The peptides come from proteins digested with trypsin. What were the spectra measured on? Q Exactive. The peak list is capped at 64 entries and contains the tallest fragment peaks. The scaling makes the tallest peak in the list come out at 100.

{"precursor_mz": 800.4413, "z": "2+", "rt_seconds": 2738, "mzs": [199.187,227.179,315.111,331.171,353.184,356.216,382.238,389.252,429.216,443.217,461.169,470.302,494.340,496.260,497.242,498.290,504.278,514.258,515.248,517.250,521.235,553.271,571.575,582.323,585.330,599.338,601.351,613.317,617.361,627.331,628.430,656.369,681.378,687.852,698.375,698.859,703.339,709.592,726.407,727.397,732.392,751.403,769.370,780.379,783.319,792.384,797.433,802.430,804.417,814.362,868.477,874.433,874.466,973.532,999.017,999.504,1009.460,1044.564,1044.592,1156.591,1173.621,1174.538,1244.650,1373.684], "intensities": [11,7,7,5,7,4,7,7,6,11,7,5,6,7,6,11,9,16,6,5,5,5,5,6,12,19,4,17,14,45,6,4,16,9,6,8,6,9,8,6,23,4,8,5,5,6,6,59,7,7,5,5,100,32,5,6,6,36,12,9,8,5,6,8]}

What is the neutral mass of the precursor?
The calculation (m/z − 1.00728) × 2 returns 1598.868 Da.

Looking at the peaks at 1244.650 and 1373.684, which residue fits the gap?
A difference of 129.034 is observed; it matches glutamate (E), residue mass 129.043.

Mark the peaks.
b2 227.179, b3 356.216, y3 389.252, y8-NH3++ 429.216, int LEAE 443.217, y4 504.278, a6 599.338, y5 617.361, b6 627.331, b7 726.407, y6 732.392, b8 797.433, b9 868.477, y8 874.466, y9 973.532, y10 1044.564, y11-NH3 1156.591, y11 1173.621, y12 1244.650, y13 1373.684

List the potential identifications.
{"LLEAEAVAADLDLTR": "99%"}

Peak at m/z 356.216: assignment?
The ion at m/z 356.216 is b3, corresponding to the first 3 residues (LLE), charge 1+.

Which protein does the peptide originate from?
Uncharacterized protein (CHLRE_03g148300v5, A0A2K3DVI2), residues 469 to 483.

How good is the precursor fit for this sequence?
Theory gives m/z 800.4331; the error is then +10.3 ppm.

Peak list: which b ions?
b2, b3, b6, b7, b8 and b9.